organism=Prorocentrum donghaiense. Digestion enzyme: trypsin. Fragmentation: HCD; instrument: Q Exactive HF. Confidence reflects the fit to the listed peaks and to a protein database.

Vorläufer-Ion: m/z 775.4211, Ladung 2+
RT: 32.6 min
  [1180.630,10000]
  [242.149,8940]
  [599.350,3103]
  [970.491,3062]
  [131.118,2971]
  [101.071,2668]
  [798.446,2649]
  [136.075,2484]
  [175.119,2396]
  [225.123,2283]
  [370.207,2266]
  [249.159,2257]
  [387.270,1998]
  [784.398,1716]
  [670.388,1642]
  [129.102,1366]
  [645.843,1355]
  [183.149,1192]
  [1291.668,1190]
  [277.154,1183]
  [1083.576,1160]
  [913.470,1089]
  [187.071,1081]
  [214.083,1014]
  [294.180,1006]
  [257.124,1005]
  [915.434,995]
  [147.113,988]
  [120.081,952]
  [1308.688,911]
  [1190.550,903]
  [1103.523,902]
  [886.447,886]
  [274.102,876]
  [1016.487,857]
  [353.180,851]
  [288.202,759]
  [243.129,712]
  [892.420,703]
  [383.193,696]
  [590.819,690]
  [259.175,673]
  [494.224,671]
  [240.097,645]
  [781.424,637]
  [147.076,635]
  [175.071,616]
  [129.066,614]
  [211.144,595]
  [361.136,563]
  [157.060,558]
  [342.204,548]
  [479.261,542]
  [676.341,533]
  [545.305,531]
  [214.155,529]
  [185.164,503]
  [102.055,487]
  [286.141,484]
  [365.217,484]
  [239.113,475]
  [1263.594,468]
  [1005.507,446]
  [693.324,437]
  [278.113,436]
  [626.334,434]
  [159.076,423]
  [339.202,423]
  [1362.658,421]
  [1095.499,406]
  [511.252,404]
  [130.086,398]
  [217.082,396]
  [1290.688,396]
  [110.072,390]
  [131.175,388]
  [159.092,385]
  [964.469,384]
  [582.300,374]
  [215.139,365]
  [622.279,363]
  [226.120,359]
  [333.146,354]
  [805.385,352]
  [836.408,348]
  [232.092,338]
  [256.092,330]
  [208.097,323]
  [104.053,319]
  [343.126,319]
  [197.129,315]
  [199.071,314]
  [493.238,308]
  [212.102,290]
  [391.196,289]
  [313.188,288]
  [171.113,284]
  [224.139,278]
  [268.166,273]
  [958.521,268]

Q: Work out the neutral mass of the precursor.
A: 1548.828 Da [(m/z − 1.00728) × 2].

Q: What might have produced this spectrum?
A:
- LQQPLGDQAPDVLR (confident, 99%)

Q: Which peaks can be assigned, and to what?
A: y1+ at 175.119, y2+ at 288.202, y3+ at 387.270, y5+ at 599.350, y6+ at 670.388, y7+ at 798.446, y8+ at 913.470, y9+ at 970.491, y10+ at 1083.576, y11+ at 1180.630, y11++ at 590.819, y12+ at 1308.688, b2+ at 242.149, b3+ at 370.207, y7-NH3+ at 781.424, y11-NH3++ at 582.300, y12-H2O+ at 1290.688, y12-NH3+ at 1291.668, y12-H2O++ at 645.843, b2-H2O+ at 224.139, b2-NH3+ at 225.123, b3-NH3+ at 353.180, a2+ at 214.155, int LG at 171.113, int PL-CO at 183.149, int PL at 211.144, int QP at 226.120, int QQ at 257.124, int PLG at 268.166, int LGD at 286.141, int QPL at 339.202, int PLGD at 383.193, int PLGDQ at 511.252, immonium Q at 101.071

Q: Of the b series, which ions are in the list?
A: b2 and b3.

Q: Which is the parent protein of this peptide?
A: Uncharacterized protein (PCOR1329_LOCUS83561, A0ABN9YCA1, Prorocentrum cordatum), residues 125 to 138; it is shared, with other genes numbering 1.

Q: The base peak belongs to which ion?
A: Peak m/z 1180.630 -> y11+: the last 11 residues (PLGDQAPDVLR), charge 1+.